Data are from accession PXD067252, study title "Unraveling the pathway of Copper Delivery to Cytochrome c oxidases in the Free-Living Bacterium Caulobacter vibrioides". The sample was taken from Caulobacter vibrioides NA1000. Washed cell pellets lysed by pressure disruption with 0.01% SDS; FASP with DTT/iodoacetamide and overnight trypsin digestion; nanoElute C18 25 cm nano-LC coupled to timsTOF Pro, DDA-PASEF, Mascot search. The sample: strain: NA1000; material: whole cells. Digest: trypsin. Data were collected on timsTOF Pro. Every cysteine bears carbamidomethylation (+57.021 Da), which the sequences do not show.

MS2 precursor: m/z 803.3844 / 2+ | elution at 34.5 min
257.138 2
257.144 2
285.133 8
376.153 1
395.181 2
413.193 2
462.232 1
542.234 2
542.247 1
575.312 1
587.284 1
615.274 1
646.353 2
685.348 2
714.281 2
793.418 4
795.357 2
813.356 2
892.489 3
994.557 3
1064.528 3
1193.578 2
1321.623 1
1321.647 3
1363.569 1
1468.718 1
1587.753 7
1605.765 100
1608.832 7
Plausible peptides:
1) HFQEGDVFALSAER | near certain, 99%
Modifications: none
Calculated mass: 1604.7583 Da
Error: -2.5 ppm
Matched intensity: 82%
Bond coverage: 9 of 13
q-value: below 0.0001
From protein: DNA (cytosine-5-)-methyltransferase (CCNA_03741, A0A0H3CFS9)
Protein positions: 53-66
Protein's organism: Caulobacter vibrioides
Stretches of unproven order: G5-D6, S11-R14
Identified fragments:
257.138 2 a_2
257.144 2 ?
285.133 8 b_2
376.153 1 ?
395.181 2 b_3-H2O
413.193 2 b_3
462.232 1 y_4
542.234 2 b_4
542.247 1 ?
575.312 1 y_5
587.284 1 ?
615.274 1 ?
646.353 2 y_6
685.348 2 ?
714.281 2 b_6
793.418 4 y_7
795.357 2 ?
813.356 2 b_7
892.489 3 y_8
994.557 3 ?
1064.528 3 y_10
1193.578 2 y_11
1321.623 1 ?
1321.647 3 y_12
1363.569 1 ?
1468.718 1 y_13
1587.753 7 ?
1605.765 100 precursor
1608.832 7 ?